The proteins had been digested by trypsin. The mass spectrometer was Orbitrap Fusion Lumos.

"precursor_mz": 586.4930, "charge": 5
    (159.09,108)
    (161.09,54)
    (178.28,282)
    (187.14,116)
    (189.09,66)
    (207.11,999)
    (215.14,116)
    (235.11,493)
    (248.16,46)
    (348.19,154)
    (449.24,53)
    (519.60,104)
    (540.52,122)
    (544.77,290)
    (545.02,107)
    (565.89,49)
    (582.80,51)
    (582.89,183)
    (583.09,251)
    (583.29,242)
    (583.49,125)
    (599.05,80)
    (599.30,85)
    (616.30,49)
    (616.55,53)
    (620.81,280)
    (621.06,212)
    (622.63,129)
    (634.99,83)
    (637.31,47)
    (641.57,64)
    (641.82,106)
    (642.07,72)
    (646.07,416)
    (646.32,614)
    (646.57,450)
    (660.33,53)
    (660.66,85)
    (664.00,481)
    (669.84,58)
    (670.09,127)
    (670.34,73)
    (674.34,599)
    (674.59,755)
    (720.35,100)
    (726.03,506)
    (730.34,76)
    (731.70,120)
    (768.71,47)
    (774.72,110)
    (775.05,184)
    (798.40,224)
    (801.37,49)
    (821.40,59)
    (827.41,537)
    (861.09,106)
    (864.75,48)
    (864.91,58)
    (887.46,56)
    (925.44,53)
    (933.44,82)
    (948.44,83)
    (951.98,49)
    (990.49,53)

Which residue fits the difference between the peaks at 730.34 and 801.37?
That is a gap of 71.03, so it matches alanine (A) (residue mass 71.04).

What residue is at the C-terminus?
K (lysine).

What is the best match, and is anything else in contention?
SFLTSAETLIHGDLHTGSIFASEHETK, 99%

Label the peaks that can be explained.
248.16 y2 | 730.34 y6 | 801.37 y7 | 948.44 y8 | 519.60 y14(3+) | 864.91 y16(2+) | 933.44 y17(2+) | 622.63 y17(3+) | 660.33 y18(3+) | 731.70 y20(3+) | 774.72 y21(3+) | 798.40 y22(3+) | 827.41 y23(3+) | 861.09 y24(3+) | 235.11 b2 | 348.19 b3 | 449.24 b4 | 207.11 a2 | 582.89 parent-H2O(5+) | 583.09 parent-NH3(5+) | 583.29 parent-NH3(5+) M+1 | 583.49 parent-NH3(5+) M+2 | 660.66 y18(3+) M+1 | 775.05 y21(3+) M+1

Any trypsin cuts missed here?
No missed cleavages.

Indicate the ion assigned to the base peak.
For m/z 207.11, the assignment is a2: the first 2 residues (SF), charge 1+, minus CO.